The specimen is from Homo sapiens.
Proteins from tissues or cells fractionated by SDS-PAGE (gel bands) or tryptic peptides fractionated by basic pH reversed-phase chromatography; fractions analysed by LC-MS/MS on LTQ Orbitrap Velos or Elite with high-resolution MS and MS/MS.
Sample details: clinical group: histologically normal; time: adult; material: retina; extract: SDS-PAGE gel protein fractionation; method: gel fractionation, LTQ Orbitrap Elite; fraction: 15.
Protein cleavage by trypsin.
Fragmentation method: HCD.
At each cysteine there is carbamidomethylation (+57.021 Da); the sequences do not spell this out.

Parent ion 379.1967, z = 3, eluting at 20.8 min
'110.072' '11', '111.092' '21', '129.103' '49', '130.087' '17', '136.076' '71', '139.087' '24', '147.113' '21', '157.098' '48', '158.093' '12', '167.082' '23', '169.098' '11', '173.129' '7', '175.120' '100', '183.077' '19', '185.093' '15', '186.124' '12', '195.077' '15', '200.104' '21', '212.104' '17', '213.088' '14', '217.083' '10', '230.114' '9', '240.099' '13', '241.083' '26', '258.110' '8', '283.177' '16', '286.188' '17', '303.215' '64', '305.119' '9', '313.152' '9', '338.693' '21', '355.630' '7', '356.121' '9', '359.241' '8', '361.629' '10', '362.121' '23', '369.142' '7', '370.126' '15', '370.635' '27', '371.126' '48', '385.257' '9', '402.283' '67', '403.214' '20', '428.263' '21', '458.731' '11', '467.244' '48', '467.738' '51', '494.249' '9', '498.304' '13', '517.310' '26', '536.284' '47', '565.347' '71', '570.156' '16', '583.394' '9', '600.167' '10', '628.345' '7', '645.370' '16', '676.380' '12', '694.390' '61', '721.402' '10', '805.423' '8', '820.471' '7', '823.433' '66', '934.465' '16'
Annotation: y1 +R (175.120), y2 +K (303.215), y3 +V (402.283), y4 +Y (565.347), y4(2+) (283.177), y5 +E (694.390), y6 +E (823.433), b2 +[Acetyl]-AA (185.093), b3 +Q (313.152), y1-NH3 (158.093), y2-NH3 (286.188), y3-NH3 (385.257), y5-H2O (676.380), y5-H2O(2+) (338.693), y6-H2O (805.423), y6-H2O(2+) (403.214), y7-NH3 (934.465), y7-H2O(2+) (467.244), y7-NH3(2+) (467.738), b2-H2O (167.082), a2 (157.098), int. AQ (200.104), int. QE-CO (230.114), int. QE-H2O (240.099), int. QE (258.110), Y immonium (136.076)
ID: [Acetyl]-AAQEEYVKR
Match confidence: 0.99
Modifications: acetylation on the N-terminus
Formula: C49H78N14O17
Error: +1.2 ppm
Protein match: Fructose-bisphosphate aldolase A (ALDOA, P04075)
Residues: 323-331
Order taken from the database: A1-A2